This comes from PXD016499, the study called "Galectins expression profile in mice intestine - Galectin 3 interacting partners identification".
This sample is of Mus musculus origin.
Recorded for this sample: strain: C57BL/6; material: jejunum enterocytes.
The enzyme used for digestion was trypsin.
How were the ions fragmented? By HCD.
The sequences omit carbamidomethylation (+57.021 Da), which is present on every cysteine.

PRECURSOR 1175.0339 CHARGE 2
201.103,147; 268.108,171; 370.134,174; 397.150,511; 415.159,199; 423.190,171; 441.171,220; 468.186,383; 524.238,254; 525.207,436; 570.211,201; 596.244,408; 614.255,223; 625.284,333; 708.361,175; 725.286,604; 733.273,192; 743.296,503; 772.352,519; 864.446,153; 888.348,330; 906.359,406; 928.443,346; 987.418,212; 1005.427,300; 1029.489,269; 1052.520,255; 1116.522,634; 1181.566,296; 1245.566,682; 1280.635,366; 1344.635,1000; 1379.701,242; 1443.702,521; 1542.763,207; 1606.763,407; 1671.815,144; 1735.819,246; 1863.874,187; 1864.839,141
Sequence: [+42.0106]-WGEAGAEYVVESTGVFTTM[+15.9949]EK
ID confidence: 0.65
Measured neutral mass: 2348.053 Da
Peak identities:
423.190,y3 +M[+15.9949]EK
524.238,y4 +T
625.284,y5 +T
772.352,y6 +F
928.443,y8 +GV
1029.489,y9 +T
1116.522,y10 +S
1245.566,y11 +E
1344.635,y12 +V
1443.702,y13 +V
1606.763,y14 +Y
1735.819,y15 +E
1863.874,y17 +GA
415.159,b3 +[+42.0106]-WGE
614.255,b6 +AGA
743.296,b7 +E
906.359,b8 +Y
1005.427,b9 +V
864.446,y8-CH4SO
1052.520,y10-CH4SO
1181.566,y11-CH4SO
1280.635,y12-CH4SO
1379.701,y13-CH4SO
1542.763,y14-CH4SO
1671.815,y15-CH4SO
268.108,b2-H2O
397.150,b3-H2O
468.186,b4-H2O
525.207,b5-H2O
596.244,b6-H2O
725.286,b7-H2O
888.348,b8-H2O
987.418,b9-H2O
201.103,a1